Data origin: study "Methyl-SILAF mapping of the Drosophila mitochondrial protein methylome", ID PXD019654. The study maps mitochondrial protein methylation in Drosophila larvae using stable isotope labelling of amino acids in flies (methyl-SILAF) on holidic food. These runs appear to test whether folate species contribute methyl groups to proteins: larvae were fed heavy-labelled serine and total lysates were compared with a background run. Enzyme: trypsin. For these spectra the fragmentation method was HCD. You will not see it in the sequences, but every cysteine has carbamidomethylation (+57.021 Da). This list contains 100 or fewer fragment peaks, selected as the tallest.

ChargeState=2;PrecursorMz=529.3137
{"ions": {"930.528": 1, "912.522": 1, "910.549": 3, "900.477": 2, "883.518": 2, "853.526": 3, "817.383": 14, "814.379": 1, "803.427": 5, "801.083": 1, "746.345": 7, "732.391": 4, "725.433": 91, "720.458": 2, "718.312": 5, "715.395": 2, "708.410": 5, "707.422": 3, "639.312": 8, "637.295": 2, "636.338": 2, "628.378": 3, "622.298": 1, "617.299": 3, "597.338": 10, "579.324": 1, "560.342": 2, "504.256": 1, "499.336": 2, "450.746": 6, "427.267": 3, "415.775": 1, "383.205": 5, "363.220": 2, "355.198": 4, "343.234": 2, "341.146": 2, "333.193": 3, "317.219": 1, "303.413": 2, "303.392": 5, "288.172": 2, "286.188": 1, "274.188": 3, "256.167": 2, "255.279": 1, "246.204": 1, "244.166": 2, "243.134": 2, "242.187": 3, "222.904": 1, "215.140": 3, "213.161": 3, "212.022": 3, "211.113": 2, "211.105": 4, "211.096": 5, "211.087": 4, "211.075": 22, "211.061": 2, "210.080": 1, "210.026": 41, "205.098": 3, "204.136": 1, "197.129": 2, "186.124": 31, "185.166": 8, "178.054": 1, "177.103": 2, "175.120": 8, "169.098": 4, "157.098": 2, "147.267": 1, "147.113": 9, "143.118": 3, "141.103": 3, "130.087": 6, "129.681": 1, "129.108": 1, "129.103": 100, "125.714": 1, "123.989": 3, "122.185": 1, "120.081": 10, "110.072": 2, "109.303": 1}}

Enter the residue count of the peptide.
The peptide is 9 residues long.

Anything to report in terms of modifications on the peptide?
No modifications to list.

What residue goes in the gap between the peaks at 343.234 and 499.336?
The step is 156.102; arginine (R) has residue mass 156.101 and matches it.

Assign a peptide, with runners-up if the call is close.
1. FGKPERPVK, very strong, 99%

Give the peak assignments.
120.081 is immonium F, 129.103 is y1-H2O, 130.087 is y1-NH3, 147.113 is y1, 177.103 is a2, 205.098 is b2, 333.193 is b3, 343.234 is y3, 355.198 is int KPE, 363.220 is y6++, 383.205 is int PER, 427.267 is y7++, 499.336 is y4, 579.324 is int PERPV, 628.378 is y5, 707.422 is y6-H2O, 708.410 is y6-NH3, 715.395 is b6, 725.433 is y6, 853.526 is y7, 910.549 is y8
Likely interfering peptide: GVPAGDVEKGK, 2+, precursor 528.79. Ions: 157.098 is b2, 204.136 is y2, 560.342 is y5, 732.391 is y7, 803.427 is y8, 900.477 is y9